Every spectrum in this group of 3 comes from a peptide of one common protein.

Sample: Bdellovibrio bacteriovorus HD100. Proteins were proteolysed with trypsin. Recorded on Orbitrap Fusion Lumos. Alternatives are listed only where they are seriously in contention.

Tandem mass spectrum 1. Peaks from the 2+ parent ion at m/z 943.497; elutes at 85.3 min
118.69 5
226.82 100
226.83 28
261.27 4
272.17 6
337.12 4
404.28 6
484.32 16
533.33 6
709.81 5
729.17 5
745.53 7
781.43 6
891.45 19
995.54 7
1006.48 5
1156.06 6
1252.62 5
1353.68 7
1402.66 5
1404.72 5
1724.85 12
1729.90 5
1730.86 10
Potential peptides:
1. [TMTpro]-VETFVDYEDLVPR	0.99
Ion assignments:
  272.17 y2 +PR
  484.32 y4 +LV
  891.45 y7 +YED
  1006.48 y8 +D
  1252.62 y10 +FV
  404.28 b1 +[TMTpro]-V
  533.33 b2 +E
  781.43 b4 +TF
  995.54 b6 +VD
  1402.66 b9 +YED

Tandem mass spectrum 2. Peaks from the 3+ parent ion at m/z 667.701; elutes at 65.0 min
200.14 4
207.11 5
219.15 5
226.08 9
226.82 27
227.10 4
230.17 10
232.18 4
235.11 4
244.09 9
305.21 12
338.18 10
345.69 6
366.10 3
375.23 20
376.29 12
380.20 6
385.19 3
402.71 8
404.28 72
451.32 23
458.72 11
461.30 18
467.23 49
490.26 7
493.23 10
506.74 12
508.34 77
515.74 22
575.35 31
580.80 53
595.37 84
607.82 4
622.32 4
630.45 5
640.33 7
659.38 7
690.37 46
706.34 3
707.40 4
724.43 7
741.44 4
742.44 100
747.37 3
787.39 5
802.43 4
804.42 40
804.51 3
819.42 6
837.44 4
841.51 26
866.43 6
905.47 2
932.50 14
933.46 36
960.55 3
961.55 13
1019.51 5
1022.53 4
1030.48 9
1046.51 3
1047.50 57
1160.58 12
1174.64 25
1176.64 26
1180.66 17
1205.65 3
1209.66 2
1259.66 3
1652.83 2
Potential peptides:
1. [TMTpro]-VGNDNENLVFSGK[TMTpro]	0.99
Ion assignments:
  451.32 y1 +K[TMTpro]
  508.34 y2 +G
  595.37 y3 +S
  742.44 y4 +F
  841.51 y5 +V
  404.28 b1 +[TMTpro]-V
  461.30 b2 +G
  575.35 b3 +N
  690.37 b4 +D
  804.42 b5 +N
  933.46 b6 +E
  1047.50 b7 +N
  1160.58 b8 +L
  1259.66 b9 +V
  724.43 y4-18
  1180.66 y8-17
  787.39 b5-17
  1030.48 b7-17
  376.29 a1
  905.47 a6
  1019.51 a7
  207.11 internal-FS-28
  226.08 internal-NE-18
  235.11 internal-FS
  244.09 internal-NE
  305.21 intact tag
Probably co-isolated: [TMTpro]-VILSEDLSR, charge 2, m/z 668.39; its peaks: y3 375.23, y4 490.26, b3 630.45, y6 706.34, y7 819.42, y8 932.50, b6 961.55

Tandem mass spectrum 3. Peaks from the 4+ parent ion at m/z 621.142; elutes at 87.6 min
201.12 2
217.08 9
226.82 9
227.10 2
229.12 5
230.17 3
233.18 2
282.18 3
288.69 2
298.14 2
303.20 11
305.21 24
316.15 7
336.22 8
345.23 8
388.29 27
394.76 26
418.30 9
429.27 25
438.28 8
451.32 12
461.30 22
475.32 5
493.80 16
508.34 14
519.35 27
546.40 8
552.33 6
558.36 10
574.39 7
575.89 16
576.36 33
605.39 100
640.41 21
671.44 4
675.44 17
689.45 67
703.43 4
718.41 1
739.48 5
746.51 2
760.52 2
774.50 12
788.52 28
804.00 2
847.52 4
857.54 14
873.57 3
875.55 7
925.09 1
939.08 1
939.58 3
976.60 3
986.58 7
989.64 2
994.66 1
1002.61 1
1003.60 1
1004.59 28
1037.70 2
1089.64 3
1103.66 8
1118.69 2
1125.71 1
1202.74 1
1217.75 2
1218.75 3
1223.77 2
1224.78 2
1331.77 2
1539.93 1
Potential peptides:
1. [TMTpro]-IGTLVSEVVEIK[TMTpro]PGK[TMTpro]	0.99
Ion assignments:
  451.32 y1 +K[TMTpro]
  508.34 y2 +G
  605.39 y3 +P
  303.20 y3^2
  1037.70 y4 +K[TMTpro]
  519.35 y4^2
  575.89 y5^2 +I
  640.41 y6^2 +E
  739.48 y8^2 +VV
  804.00 y9^2 +E
  847.52 y10^2 +S
  418.30 b1 +[TMTpro]-I
  475.32 b2 +G
  576.36 b3 +T
  689.45 b4 +L
  788.52 b5 +V
  875.55 b6 +S
  1004.59 b7 +E
  1103.66 b8 +V
  1202.74 b9 +V
  1331.77 b10 +E
  939.08 b12^2 +IK[TMTpro]
  558.36 b3-18
  671.44 b4-18
  857.54 b6-18
  986.58 b7-18
  760.52 a5
  976.60 a7
  201.12 internal-EV-28
  217.08 internal-SE
  229.12 internal-EV
  298.14 internal-VSE-18
  316.15 internal-VSE
  675.44 internal-EIK[TMTpro]
  774.50 internal-VEIK[TMTpro]
  305.21 intact tag

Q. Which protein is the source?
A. DUF3108 domain-containing protein (Bd1501, Q6MMX2).

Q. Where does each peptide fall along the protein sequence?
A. VETFVDYEDLVPR (207-219), VGNDNENLVFSGK (296-308), IGTLVSEVVEIKPGK (364-378).

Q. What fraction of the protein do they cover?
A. 41 out of 378 residues (11%).